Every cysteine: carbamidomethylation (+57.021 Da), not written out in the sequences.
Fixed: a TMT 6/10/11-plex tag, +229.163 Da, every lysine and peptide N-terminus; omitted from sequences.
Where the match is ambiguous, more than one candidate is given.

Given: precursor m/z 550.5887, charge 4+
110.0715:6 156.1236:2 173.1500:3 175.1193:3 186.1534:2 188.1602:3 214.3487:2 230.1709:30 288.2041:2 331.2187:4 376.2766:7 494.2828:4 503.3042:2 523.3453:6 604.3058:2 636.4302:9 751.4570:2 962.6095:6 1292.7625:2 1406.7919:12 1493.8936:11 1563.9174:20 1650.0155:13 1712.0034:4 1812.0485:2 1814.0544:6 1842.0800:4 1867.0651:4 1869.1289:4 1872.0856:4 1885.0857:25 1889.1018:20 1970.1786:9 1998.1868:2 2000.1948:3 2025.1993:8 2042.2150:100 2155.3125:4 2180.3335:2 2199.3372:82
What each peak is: 230.1709 (tag ion), 331.2187 (b1+), 376.2766 (y1+), 503.3042 (b3+), 523.3453 (y2+), 636.4302 (y3+), 751.4570 (y4+), 1563.9174 (b8+), 1869.1289 (y10+), 2199.3372 (parent+)
Best match: TTAACKKDIFK
Reliability: fairly confident, 90%
Other contenders: none in contention
Modified residues: only the fixed ones
Molecular formula: C88[13C]16H175N19[15N]4O25S
Precursor error: -0.5 ppm
Intensity explained: 38%
Observed mass: 2198.326 Da
Order not fixed by the main ion series: T2-A3, A4-K7

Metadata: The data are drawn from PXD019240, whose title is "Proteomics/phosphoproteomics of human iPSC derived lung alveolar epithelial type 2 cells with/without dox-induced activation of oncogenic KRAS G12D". This one is from Homo sapiens. Sample details: strain: iPSC line with NKX2-1 GFP and SFTPC tdTomato reporters; material: iPSC-derived alveolar epithelial type 2 cells; genotype: doxycycline-inducible KRAS G12D in AAVS1; extract: whole proteome; tmt mix: doxycycline vs vehicle. The protease here was trypsin. For these measurements the instrument was Q Exactive HF-X. Peaks come from MaxQuant's processed lists, in which most multiply charged fragments are given as 1+.